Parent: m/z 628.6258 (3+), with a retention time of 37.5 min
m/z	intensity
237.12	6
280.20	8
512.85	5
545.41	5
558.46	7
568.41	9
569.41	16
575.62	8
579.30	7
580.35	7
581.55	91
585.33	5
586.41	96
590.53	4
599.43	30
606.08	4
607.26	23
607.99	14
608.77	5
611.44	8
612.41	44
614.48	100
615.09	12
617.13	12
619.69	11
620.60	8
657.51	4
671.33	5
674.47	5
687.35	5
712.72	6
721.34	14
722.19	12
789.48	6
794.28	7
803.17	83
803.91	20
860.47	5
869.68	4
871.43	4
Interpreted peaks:
280.20  b2
512.85  b8++
545.41  y4
581.55  y14+++
599.43  y10++
674.47  y5
687.35  b5
721.34  y12++
789.48  y6
803.17  y13++
860.47  y7
871.43  y14++
Proposed sequence: (+43.01)-VHYEDISHADENRQK
Conf.: 85%
Monoisotopic mass: 1882.8558 Da; Mass error: -0.1 ppm; Explained intensity: 36%; Bond coverage: 8 of 14; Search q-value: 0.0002; From protein: Surfactin synthase subunit 2 (srfAB, Q04747); Residues: 87-101; Measured neutral mass: 1882.856 Da

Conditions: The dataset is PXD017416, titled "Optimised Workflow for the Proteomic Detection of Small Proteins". The sample comes from Bacillus subtilis subsp. subtilis str. 168. Sample details: strain: 168 trp+; material: cells; extract: Lys-C digest; method: LTQ Orbitrap Elite, CID. For these spectra the fragmentation method was CID. The fragment scans are low resolution (about ±0.5 m/z).